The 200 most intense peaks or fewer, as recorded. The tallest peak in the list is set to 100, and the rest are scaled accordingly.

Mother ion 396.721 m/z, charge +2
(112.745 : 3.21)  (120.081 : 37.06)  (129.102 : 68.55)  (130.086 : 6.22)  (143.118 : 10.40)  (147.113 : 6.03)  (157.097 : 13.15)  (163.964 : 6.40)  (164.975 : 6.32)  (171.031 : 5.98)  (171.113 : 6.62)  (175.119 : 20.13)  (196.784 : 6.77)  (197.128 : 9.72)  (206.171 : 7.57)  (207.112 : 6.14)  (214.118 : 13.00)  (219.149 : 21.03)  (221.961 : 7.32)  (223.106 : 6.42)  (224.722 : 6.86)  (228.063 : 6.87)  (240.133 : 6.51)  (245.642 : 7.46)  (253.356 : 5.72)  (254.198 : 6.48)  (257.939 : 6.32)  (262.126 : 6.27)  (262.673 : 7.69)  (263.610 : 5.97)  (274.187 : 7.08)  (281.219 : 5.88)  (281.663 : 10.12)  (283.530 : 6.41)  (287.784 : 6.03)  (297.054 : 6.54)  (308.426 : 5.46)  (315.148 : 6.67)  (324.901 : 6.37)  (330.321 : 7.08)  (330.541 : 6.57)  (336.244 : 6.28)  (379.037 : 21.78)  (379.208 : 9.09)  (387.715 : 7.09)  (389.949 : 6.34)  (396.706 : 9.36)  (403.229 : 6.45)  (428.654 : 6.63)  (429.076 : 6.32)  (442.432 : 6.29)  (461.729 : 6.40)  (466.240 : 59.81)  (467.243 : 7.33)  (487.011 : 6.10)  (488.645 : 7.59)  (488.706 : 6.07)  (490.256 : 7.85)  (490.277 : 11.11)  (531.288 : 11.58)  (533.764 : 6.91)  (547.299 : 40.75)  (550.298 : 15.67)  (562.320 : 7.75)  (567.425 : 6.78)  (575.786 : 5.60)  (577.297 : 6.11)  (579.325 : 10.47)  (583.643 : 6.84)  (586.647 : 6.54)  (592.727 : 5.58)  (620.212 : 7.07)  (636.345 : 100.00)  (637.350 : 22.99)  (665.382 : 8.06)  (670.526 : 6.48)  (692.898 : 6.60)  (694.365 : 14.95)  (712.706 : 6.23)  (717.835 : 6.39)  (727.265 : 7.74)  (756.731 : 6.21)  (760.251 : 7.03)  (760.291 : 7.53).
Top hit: GVGLSFGR, probability 0.98
Bonds covered: 5 of 7 | Protein: Serine/threonine-protein phosphatase 5 (CHLRE_07g326800v5, A8IHM8) | Position in protein: 411-418 | Protein's organism: Chlamydomonas reinhardtii | Neutral mass: 791.427 Da | Order taken from the database: G1-V2, F6-G7
Ion assignments: 636.345 [y6]; 129.102 [a2]; 466.240 [y4]; 120.081 [imm F]; 637.350 [y6 isotope]; 175.119 [y1]; 157.097 [b2]; 214.118 [b3]; 579.325 [y5]; 379.208 [y3]; 467.243 [y4 isotope]; 387.715 [precursor-H2O^2]

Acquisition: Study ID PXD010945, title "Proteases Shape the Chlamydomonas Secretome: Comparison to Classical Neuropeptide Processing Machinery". The sample originates from Chlamydomonas reinhardtii. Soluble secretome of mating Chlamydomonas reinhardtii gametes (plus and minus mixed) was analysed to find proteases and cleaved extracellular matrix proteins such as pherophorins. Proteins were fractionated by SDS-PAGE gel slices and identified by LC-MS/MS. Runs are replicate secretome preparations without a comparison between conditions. The sample: material: soluble secretome of mating gametes; extract: SDS-PAGE gel slice, tryptic digest. The protein sample was treated with trypsin for digestion. The instrument used was Orbitrap Fusion.